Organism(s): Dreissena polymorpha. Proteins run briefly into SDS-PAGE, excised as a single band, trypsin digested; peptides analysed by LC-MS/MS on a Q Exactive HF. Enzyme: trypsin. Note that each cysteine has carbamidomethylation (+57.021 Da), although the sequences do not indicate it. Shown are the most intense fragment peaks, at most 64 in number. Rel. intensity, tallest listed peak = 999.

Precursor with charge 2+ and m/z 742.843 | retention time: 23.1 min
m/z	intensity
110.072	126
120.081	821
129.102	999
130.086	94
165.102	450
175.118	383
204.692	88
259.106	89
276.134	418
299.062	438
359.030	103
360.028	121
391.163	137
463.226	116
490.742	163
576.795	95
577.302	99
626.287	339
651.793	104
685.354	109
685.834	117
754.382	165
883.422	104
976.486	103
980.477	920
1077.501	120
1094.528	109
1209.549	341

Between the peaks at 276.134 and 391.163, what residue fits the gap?
The residue matching the gap of 115.029 is aspartate (D), residue mass 115.027.

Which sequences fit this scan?
FQDNPEKYNSSR
Probability: 99%

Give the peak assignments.
980.477 = y8 | 120.081 = imm F | 276.134 = b2 | 175.118 = y1 | 1209.549 = y10 | 626.287 = y5 | 754.382 = y6 | 490.742 = y8^2+ | 391.163 = b3 | 1077.501 = y9-NH3 | 463.226 = y4 | 1094.528 = y9 | 883.422 = y7 | 259.106 = b2-NH3

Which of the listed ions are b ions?
b2 and b3.

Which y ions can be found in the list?
y1, y4, y5, y6, y7, y8, y9 and y10.

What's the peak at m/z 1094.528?
That peak, m/z 1094.528, is y9: the last 9 residues (NPEKYNSSR), charge 1+.